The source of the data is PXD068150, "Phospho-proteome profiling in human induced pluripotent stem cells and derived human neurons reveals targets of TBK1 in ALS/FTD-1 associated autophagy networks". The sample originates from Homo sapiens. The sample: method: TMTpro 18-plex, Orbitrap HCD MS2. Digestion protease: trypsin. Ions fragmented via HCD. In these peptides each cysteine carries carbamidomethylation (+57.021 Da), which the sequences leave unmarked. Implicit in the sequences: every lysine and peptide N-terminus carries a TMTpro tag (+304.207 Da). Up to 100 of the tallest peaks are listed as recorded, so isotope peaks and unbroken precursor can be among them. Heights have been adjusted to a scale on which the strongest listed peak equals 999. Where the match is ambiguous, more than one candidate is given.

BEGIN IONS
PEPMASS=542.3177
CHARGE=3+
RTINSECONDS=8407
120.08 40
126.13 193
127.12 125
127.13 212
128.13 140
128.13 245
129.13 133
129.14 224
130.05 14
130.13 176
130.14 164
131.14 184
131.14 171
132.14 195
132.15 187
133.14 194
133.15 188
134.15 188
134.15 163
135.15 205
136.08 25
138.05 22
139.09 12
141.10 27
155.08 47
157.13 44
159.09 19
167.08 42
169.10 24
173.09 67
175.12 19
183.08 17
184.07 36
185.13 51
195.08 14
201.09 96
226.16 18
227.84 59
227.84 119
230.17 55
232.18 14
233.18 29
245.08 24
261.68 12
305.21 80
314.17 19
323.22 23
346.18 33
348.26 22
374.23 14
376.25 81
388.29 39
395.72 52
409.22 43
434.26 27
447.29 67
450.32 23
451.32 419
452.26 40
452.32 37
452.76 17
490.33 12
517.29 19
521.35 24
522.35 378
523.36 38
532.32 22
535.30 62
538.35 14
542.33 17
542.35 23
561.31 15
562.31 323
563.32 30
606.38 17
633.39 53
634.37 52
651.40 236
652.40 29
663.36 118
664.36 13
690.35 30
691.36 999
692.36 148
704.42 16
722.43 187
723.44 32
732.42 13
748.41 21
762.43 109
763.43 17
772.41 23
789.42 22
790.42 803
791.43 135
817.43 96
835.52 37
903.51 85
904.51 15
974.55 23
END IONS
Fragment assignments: y1 +K at 451.32 | y1(2+) at 226.16 | y2 +A at 522.35 | y2(2+) at 261.68 | y3 +E at 651.40 | y4 +A at 722.43 | y5 +L at 835.52 | y7(2+) +EV at 532.32 | b1 +A at 376.25 | b2 +A at 447.29 | b3 +D at 562.31 | b4 +E at 691.36 | b5 +V at 790.42 | b6 +L at 903.51 | b7 +A at 974.55 | y3-H2O at 633.39 | y3-NH3 at 634.37 | y4-H2O at 704.42 | b5-H2O at 772.41 | a1 at 348.26 | a4 at 663.36 | a5 at 762.43 | internal-LA-CO at 157.13 | internal-AE-CO at 173.09 | internal-AE-H2O at 183.08 | internal-LA at 185.13 | internal-AE at 201.09 | internal-DE at 245.08 | internal-LAE at 314.17 | cleaved tag at 305.21 | reporter at 126.13 | reporter at 127.12 | reporter at 127.13 | reporter at 128.13 | reporter at 128.13 | reporter at 129.13 | reporter at 129.14 | reporter at 130.13 | reporter at 130.14 | reporter at 131.14 | reporter at 131.14 | reporter at 132.14 | reporter at 132.15 | reporter at 133.14 | reporter at 133.15 | reporter at 134.15 | reporter at 134.15 | reporter at 135.15 | y1 M+1 at 452.32 | y2 M+1 at 523.36 | b3 M+1 at 563.32 | y3 M+1 at 652.40 | a4 M+1 at 664.36 | b4 M+1 at 692.36 | y4 M+1 at 723.44 | a5 M+1 at 763.43 | b5 M+1 at 791.43 | b6 M+1 at 904.51
Match: AADEVLAEAK, probability 99%
PTMs: only the fixed ones | Error: -1.0 ppm | Neutral mass: 1623.931 Da